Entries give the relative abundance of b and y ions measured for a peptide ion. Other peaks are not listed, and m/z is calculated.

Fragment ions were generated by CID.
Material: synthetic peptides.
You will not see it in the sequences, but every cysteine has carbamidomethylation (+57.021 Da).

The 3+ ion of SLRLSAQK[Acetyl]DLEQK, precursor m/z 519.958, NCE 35
201.123;5.00 <b2>
259.153;2.00 <y4++>
275.171;12.00 <y2>
279.174;1.00 <b5++>
314.692;5.00 <b6++>
316.666;2.00 <y5++>
357.224;7.00 <b3>
378.722;30.00 <b7++>
401.719;23.00 <y6++>
404.214;21.00 <y3>
463.775;100.00 <b8++>
465.748;34.01 <y7++>
470.309;7.00 <b4>
501.267;18.01 <y8++>
544.783;5.00 <y9++>
557.341;15.00 <b5>
577.830;27.00 <b10++>
601.325;5.00 <y10++>
628.378;37.99 <b6>
632.325;79.98 <y5>
642.351;22.00 <b11++>
679.375;33.01 <y11++>
706.381;35.01 <b12++>
756.436;22.00 <b7>
802.430;49.00 <y6>
926.542;2.00 <b8>
930.489;3.00 <y7>
1001.526;1.00 <y8>
1041.569;2.00 <b9>
1154.653;1.00 <b10>

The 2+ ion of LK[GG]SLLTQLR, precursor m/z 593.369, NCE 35
175.119;1.00 <y1>
288.203;4.00 <y2>
356.229;21.00 <b2>
416.262;8.00 <y3>
443.261;9.00 <b3>
517.309;25.00 <y4>
536.827;23.00 <y8++>
556.345;10.00 <b4>
630.393;18.99 <y5>
669.429;12.00 <b5>
743.477;17.00 <y6>
770.477;4.00 <b6>
830.509;100.00 <y7>
898.536;3.00 <b7>
1011.620;4.00 <b8>

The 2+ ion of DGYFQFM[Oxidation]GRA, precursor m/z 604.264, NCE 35
246.156;3.00 <y2>
303.178;26.00 <y3>
336.119;52.98 <b3>
363.174;2.00 <y6++>
436.708;26.00 <y7++>
450.213;29.00 <y4>
483.187;20.00 <b4>
518.239;22.00 <y8++>
546.750;10.00 <y9++>
559.740;100.00 <b9++>
597.281;71.00 <y5>
611.246;4.00 <b5>
725.340;75.98 <y6>
758.314;10.00 <b6>
872.408;95.02 <y7>
905.350;20.00 <b7>
962.371;3.00 <b8>
1035.472;1.00 <y8>

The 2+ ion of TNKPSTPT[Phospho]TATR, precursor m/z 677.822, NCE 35
216.098;4.00 <b2>
276.167;3.00 <y2>
344.193;10.00 <b3>
347.204;7.00 <y3>
441.246;2.00 <b4>
457.703;1.00 <y8++>
506.229;1.00 <y9++>
528.278;4.00 <b5>
540.242;2.00 <b10++>
570.276;11.00 <y10++>
590.766;1.00 <b11++>
627.298;3.00 <y11++>
629.265;100.00 <y5>
629.325;60.99 <b6>
726.318;10.00 <y6>
827.366;4.00 <y7>
914.398;6.00 <y8>
1008.440;2.00 <b9>
1011.451;45.00 <y9>
1139.546;1.00 <y10>

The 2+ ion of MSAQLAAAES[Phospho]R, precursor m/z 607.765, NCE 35
175.119;4.00 <y1>
219.080;8.00 <b2>
290.117;8.00 <b3>
307.121;5.00 <y5++>
342.117;10.00 <y2>
399.181;3.00 <y7++>
418.175;21.00 <b4>
463.211;8.00 <y8++>
471.160;29.00 <y3>
498.729;18.01 <y9++>
531.260;54.00 <b5>
542.197;79.00 <y4>
613.234;9.00 <y5>
673.334;35.01 <b7>
684.271;100.00 <y6>
744.371;24.00 <b8>
797.355;38.99 <y7>
873.413;14.00 <b9>
925.414;6.00 <y8>
996.451;13.00 <y9>
1040.412;4.00 <b10>
1083.483;5.00 <y10>

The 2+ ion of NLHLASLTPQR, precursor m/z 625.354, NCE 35
303.178;2.00 <y2>
365.193;22.00 <b3>
400.230;24.00 <y3>
443.261;1.00 <y8++>
478.277;24.00 <b4>
501.278;27.00 <y4>
511.791;100.00 <y9++>
538.298;2.00 <b10++>
549.314;21.00 <b5>
568.333;9.00 <y10++>
614.362;18.01 <y5>
636.346;6.00 <b6>
701.394;38.99 <y6>
749.430;13.00 <b7>
772.431;79.00 <y7>
850.478;15.00 <b8>
885.515;41.99 <y8>
1022.574;10.00 <y9>
1075.589;2.00 <b10>

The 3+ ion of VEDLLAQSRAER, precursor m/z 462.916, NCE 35
229.118;13.00 <b2>
344.145;4.00 <b3>
373.699;2.00 <y6++>
409.217;9.00 <y7++>
457.229;2.00 <b4>
522.301;9.00 <y9++>
570.313;2.00 <b5>
579.815;100.00 <y10++>
644.336;17.00 <y11++>

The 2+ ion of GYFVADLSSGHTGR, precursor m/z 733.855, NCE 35
221.092;2.00 <b2>
232.140;3.00 <y2>
333.188;12.00 <y3>
368.160;34.01 <b3>
407.712;2.00 <y8++>
465.225;6.00 <y9++>
467.229;13.00 <b4>
470.247;12.00 <y4>
500.744;12.00 <y10++>
527.268;29.00 <y5>
538.266;10.00 <b5>
550.278;27.00 <y11++>
614.300;54.00 <y6>
618.288;1.00 <b12++>
623.812;38.99 <y12++>
653.293;15.00 <b6>
701.333;91.02 <y7>
705.344;4.00 <y13++>
766.377;18.01 <b7>
814.417;62.01 <y8>
853.409;11.00 <b8>
929.444;79.00 <y9>
940.441;3.00 <b9>
997.463;2.00 <b10>
1000.481;100.00 <y10>
1099.549;22.00 <y11>
1134.521;15.00 <b11>
1235.569;9.00 <b12>
1246.617;4.00 <y12>
1292.591;3.00 <b13>

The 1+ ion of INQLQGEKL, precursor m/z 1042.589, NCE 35
356.193;47.00 <b3>
446.261;33.74 <y4>
469.277;24.10 <b4>
574.320;39.77 <y5>
597.336;39.77 <b5>
654.357;18.07 <b6>
687.404;55.42 <y6>
783.400;100.00 <b7>
815.462;33.74 <y7>
911.495;44.58 <b8>
929.505;87.94 <y8>

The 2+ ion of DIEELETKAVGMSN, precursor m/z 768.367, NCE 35
220.093;5.00 <y2>
229.118;2.00 <b2>
351.133;4.00 <y3>
358.161;3.00 <b3>
408.155;32.01 <y4>
468.726;2.00 <y9++>
479.740;1.00 <b8++>
487.203;6.00 <b4>
507.223;17.00 <y5>
515.259;2.00 <b9++>
525.268;2.00 <y10++>
564.793;4.00 <b10++>
578.260;9.00 <y6>
589.790;3.00 <y11++>
593.304;7.00 <b11++>
600.288;9.00 <b5>
654.311;15.00 <y12++>
658.824;17.00 <b12++>
702.340;83.01 <b13++>
706.355;14.00 <y7>
710.853;38.99 <y13++>
729.330;35.01 <b6>
807.403;13.00 <y8>
830.378;12.00 <b7>
936.445;13.00 <y9>
958.473;11.00 <b8>
1029.510;34.01 <b9>
1049.530;6.00 <y10>
1128.578;100.00 <b10>
1178.572;3.00 <y11>
1185.600;12.00 <b11>
1307.615;2.00 <y12>
1316.640;47.00 <b12>
1403.672;3.00 <b13>

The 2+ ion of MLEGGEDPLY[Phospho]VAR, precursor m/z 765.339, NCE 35
245.132;6.00 <b2>
246.156;4.00 <y2>
345.224;17.00 <y3>
374.174;11.00 <b3>
399.699;9.00 <y6++>
431.196;4.00 <b4>
457.213;4.00 <y7++>
488.217;11.00 <b5>
521.734;2.00 <y8++>
550.245;3.00 <y9++>
578.755;13.00 <y10++>
588.254;17.00 <y4>
617.260;18.01 <b6>
643.277;64.01 <y11++>
699.819;21.00 <y12++>
701.338;26.00 <y5>
732.287;50.98 <b7>
798.391;100.00 <y6>
829.340;3.00 <b8>
913.418;72.02 <y7>
942.424;7.00 <b9>
1042.460;8.00 <y8>
1099.482;18.99 <y9>
1156.503;62.01 <y10>
1185.453;14.00 <b10>
1284.522;6.00 <b11>
1285.546;12.00 <y11>
1355.559;7.00 <b12>
1398.630;1.00 <y12>

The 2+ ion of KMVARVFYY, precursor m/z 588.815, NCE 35
182.081;4.00 <y1>
260.143;3.00 <b2>
343.213;1.00 <b6++>
345.145;17.00 <y2>
359.211;3.00 <b3>
416.747;7.00 <b7++>
430.248;3.00 <b4>
459.248;2.00 <y7++>
492.213;3.00 <y3>
498.278;100.00 <b8++>
685.418;10.00 <b6>
747.382;6.00 <y5>
818.420;23.00 <y6>
832.486;24.00 <b7>
917.488;64.01 <y7>
995.549;11.00 <b8>
1048.528;85.99 <y8>

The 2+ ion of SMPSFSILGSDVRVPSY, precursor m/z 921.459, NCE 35
366.166;28.00 <y3>
465.234;10.00 <y4>
550.233;1.00 <b5>
621.336;22.00 <y5>
720.404;22.00 <y6>
738.879;3.00 <b14++>
750.349;3.00 <b7>
787.406;7.00 <b15++>
812.422;100.00 <y15++>
830.922;12.00 <b16++>
835.431;9.00 <y7>
863.433;9.00 <b8>
877.943;5.00 <y16++>
979.484;39.99 <y9>
1007.487;4.00 <b10>
1092.568;23.00 <y10>
1122.514;5.00 <b11>
1205.652;5.00 <y11>
1221.582;7.00 <b12>
1292.684;8.00 <y12>
1377.683;16.00 <b13>
1439.753;3.00 <y13>
1476.752;64.01 <b14>
1623.838;2.00 <y15>

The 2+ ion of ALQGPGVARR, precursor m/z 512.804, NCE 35
175.119;21.13 <y1>
185.128;22.53 <b2>
279.677;2.82 <y5++>
313.187;19.71 <b3>
328.204;7.04 <y6++>
356.714;18.31 <y7++>
370.208;8.45 <b4>
402.257;2.82 <y3>
420.744;100.00 <y8++>
425.748;7.04 <b9++>
467.261;40.84 <b5>
477.286;40.84 <y9++>
501.326;19.71 <y4>
524.283;2.82 <b6>
558.347;4.23 <y5>
623.351;2.82 <b7>
655.400;12.67 <y6>
694.388;8.45 <b8>
712.421;52.10 <y7>
840.480;16.91 <y8>
850.489;19.71 <b9>